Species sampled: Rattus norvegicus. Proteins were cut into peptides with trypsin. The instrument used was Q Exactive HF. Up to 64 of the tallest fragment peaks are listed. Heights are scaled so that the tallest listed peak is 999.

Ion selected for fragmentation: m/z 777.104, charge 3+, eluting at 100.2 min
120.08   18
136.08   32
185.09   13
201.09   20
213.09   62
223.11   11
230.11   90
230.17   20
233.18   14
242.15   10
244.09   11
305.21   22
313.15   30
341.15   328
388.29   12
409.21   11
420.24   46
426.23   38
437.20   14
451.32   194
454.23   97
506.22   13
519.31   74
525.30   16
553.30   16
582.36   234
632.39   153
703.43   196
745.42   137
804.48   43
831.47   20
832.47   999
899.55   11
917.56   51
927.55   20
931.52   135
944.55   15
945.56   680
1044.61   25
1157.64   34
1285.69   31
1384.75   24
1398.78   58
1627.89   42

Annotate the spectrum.
ion	m/z
y1 +K[+304.2071]	451.32
y2 +M	582.36
y3 +Y	745.42
y5 +VS	931.52
y6 +L	1044.61
y9 +PDQ	1384.75
b1 +[+304.2071]-D	420.24
b2 +V	519.31
b3 +L	632.39
b4 +A	703.43
b5 +E	832.47
b6 +I	945.56
b8 +PD	1157.64
b9 +Q	1285.69
b10 +L	1398.78
b6-H2O	927.55
a5	804.48
a6	917.56
int. PD-CO	185.09
int. AE	201.09
int. PD	213.09
int. QL	242.15
int. DQ	244.09
int. PDQ	341.15
int. IPDQ	454.23
int. PDQLV	553.30
immonium Y	136.08
tag ion	305.21

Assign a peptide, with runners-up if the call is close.
[+304.2071]-DVLAEIPDQLVSYMK[+304.2071], 99%

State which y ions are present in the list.
y1, y2, y3, y5, y6 and y9.

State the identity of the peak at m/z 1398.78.
At m/z 1398.78 the ion is b10, which denotes the first 10 residues (DVLAEIPDQL), charge 1+.

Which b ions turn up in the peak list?
b1, b2, b3, b4, b5, b6, b8, b9 and b10.